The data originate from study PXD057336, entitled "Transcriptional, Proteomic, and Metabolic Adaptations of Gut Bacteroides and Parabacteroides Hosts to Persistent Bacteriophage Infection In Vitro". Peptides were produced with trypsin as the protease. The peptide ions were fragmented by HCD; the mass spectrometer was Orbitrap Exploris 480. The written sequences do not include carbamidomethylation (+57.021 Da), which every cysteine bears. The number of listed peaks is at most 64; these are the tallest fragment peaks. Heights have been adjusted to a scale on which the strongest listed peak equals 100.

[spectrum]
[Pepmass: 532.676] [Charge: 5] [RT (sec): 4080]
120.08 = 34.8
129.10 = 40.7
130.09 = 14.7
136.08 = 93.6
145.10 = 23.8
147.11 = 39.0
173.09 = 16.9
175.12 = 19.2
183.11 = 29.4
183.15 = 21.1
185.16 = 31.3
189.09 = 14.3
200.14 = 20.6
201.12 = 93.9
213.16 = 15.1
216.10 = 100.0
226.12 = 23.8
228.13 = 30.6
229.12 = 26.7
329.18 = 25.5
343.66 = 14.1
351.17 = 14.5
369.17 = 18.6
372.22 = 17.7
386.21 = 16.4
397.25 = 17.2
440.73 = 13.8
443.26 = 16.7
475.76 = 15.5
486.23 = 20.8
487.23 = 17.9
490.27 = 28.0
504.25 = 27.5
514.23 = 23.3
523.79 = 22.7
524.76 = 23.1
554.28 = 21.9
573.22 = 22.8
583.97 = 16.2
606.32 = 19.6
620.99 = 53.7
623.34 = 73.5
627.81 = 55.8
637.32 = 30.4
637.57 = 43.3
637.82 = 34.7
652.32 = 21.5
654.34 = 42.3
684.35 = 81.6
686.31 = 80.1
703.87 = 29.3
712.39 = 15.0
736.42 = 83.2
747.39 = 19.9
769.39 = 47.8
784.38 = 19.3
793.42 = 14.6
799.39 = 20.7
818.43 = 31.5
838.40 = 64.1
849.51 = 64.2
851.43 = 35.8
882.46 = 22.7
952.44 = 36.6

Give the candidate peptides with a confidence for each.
{"LDRGEDLPQYIKDHPIYYAGPAK": "secure, 99%"}

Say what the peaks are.
  129.10 y1-18
  130.09 y1-17
  136.08 immonium Y
  147.11 y1
  200.14 y2-18
  201.12 a2
  226.12 int. AGP
  229.12 b2
  343.66 b6^2
  372.22 y4
  443.26 y5
  490.27 y9^2
  504.25 b9-17^2
  606.32 y6
  620.99 y16^3
  686.31 b6
  769.39 y7
  799.39 b7
  818.43 y14^2
Probably mixed in: TNILYAIEK (2+, m/z 532.80): b2 216.10, b3 329.18, y5 623.34, y6 736.42, y7 849.51